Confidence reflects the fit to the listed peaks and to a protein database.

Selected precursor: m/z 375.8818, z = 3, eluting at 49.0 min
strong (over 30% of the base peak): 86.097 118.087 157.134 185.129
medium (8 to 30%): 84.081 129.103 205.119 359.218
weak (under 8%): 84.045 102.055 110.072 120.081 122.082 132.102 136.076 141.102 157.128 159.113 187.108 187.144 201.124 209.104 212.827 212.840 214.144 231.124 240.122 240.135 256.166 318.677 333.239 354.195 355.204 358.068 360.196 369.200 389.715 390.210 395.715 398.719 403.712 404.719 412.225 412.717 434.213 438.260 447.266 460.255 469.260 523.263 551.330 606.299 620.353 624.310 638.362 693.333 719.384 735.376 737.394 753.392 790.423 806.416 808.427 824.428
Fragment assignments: 84.081 imm K-NH3 | 86.097 imm L/I | 110.072 imm H | 118.087 y1 | 157.134 a2 | 185.129 b2 | 187.108 y2-H2O | 201.124 int(LS) | 205.119 y2 | 209.104 int(HA) | 256.166 b3 | 318.677 b6^2 | 354.195 b7^2 | 395.715 b8-H2O^2 | 404.719 b8^2 | 790.423 b8-H2O | 808.427 b8
ID: ALADKHATLSV, 99%
Elemental formula: C49H84N14O16
Monoisotopic mass: 1124.6190 Da
Bonds covered: 7 of 10
Protein's organism: Homo sapiens
Measured neutral mass: 1124.624 Da
Residues the ladder does not order: A1-L2, D4-H6

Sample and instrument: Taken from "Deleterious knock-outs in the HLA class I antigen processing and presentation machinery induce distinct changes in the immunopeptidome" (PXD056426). Sample organism: Homo sapiens. Sample details: strain: HAP1; material: cultured cells; extract: HLA class I immunopeptides (W6/32 immunoprecipitation). The peptides went into the measurement without being digested by a protease. Fragmentation was carried out by HCD, with Q Exactive HF as the instrument.